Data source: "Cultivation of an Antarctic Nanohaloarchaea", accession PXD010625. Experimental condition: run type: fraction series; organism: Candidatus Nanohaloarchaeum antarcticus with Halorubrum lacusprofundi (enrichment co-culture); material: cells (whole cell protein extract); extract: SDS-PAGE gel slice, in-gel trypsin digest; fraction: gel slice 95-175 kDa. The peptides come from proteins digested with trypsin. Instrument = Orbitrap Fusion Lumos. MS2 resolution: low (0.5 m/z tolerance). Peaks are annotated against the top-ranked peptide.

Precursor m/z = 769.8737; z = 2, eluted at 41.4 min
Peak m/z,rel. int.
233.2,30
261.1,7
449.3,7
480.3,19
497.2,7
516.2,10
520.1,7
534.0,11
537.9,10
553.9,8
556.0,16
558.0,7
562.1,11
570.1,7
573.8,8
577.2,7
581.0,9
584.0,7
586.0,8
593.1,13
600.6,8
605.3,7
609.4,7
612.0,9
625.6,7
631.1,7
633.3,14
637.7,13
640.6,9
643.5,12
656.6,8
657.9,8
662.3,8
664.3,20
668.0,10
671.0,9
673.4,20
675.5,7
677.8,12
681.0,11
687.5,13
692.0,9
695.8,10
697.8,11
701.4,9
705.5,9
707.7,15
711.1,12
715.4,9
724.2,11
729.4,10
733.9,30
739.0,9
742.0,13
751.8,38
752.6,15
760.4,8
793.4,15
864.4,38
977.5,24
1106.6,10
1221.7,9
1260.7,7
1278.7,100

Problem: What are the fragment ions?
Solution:
480.3,y4
664.3,y6 +AI
793.4,y7 +E
864.4,y8 +A
977.5,y9 +I
1106.6,y10 +E
553.9,y10 2+
1278.7,y12 +GD
261.1,b2 +FI
675.5,b6
1260.7,y12-H2O
233.2,a2

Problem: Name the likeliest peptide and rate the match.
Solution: FIGDEIAEAIMDSK
Reliability: 99%

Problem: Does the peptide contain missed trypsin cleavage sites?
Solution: None present.